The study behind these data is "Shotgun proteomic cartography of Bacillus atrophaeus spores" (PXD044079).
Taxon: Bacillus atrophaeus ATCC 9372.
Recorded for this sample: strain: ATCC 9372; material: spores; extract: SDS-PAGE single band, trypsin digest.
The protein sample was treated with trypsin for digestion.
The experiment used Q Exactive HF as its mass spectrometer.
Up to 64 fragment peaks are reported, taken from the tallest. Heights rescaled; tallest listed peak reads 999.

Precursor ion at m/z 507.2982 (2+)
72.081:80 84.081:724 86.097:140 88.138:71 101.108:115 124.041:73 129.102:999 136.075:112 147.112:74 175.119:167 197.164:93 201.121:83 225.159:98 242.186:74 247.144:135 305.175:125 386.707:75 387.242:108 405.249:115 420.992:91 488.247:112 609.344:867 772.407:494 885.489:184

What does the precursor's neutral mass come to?
In daltons, 1012.582, from (m/z − 1.00728) × 2.

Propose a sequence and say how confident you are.
KLYPSIHR [0.99]

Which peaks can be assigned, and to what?
609.344 y5 | 84.081 immonium K-NH3 | 772.407 y6 | 885.489 y7 | 175.119 y1 | 86.097 immonium L/I | 305.175 y5²⁺ | 101.108 a1 | 405.249 b3 | 136.075 immonium Y | 387.242 b3-H2O | 225.159 b2-NH3 | 201.121 int. SI | 386.707 y6²⁺ | 242.186 b2

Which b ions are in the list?
b2 and b3.

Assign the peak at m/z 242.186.
Identity of m/z 242.186: b2 - the first 2 residues (KL), charge 1+.

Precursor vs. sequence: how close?
Calculated m/z 507.2982 implies an error of 0.0 ppm.